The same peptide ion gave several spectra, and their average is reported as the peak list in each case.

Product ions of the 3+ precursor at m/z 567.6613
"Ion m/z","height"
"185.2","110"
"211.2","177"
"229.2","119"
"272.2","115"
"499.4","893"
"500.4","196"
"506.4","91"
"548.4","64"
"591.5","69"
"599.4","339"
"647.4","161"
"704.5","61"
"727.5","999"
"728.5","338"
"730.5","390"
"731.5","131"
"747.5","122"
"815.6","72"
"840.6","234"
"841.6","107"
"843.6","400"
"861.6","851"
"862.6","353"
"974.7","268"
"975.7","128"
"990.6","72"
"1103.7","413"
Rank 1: IEPHVATLLEVLPNR [high]
Calculated monoisotopic mass: 1699.9621 Da
Backbone bonds with an ion: 5 of 14
Order not shown by the fragments: I1-A6, T7-L8, L12-R15
Peak annotations: 272.2 -> y2-NH3, 499.4 -> y4, 500.4 -> y4 13C, 548.4 -> a5, 647.4 -> b6, 727.5 -> y6, 728.5 -> y6 13C, 840.6 -> y7, 841.6 -> y7 13C, 843.6 -> b8-H2O, 861.6 -> b8, 862.6 -> b8 13C, 974.7 -> b9, 975.7 -> b9 13C, 1103.7 -> b10

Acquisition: The analysed material came from Zea mays. Frag. method: HCD. Low-resolution MS/MS; allow 0.5 m/z on fragment masses.